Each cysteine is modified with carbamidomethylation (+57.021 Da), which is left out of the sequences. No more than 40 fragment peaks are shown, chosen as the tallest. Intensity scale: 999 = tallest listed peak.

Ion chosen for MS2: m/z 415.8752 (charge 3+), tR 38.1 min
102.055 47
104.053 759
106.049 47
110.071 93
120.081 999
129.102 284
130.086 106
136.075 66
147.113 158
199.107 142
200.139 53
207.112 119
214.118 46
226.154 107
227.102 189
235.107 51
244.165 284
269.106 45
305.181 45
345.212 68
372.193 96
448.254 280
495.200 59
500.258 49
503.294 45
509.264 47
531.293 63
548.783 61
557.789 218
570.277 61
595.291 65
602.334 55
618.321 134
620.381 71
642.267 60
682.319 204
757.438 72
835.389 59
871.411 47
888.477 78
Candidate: MPEMHFKTPK
Est. probability: 99%
Monoisotopic mass: 1244.6046 Da
Mass error: -0.7 ppm
Share of listed intensity explained: 74%
Bond coverage: 8 of 9
Source protein: Neuroblast differentiation-associated protein AHNAK (AHNAK, Q09666)
Protein's organism: Homo sapiens
Stretches of unproven order: F6-K7
Peak identities: 102.055 is immonium E, 104.053 is immonium M, 110.071 is immonium H, 120.081 is immonium F, 129.102 is y1-H2O, 130.086 is y1-NH3, 147.113 is y1, 199.107 is int TP, 226.154 is y2-H2O, 227.102 is int PE, 244.165 is y2, 269.106 is int MH, 345.212 is y3, 372.193 is y9+++, 495.200 is int PEMH, 500.258 is y8-H2O++, 509.264 is y8++, 548.783 is y9-H2O++, 557.789 is y9++, 620.381 is y5, 642.267 is int PEMHF, 757.438 is y6, 888.477 is y7

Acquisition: The material is from Homo sapiens. Experimental condition: material: healthy skin; clinical group: healthy volunteer. Cleaved with trypsin. MS/MS on Q Exactive, fragmentation by HCD.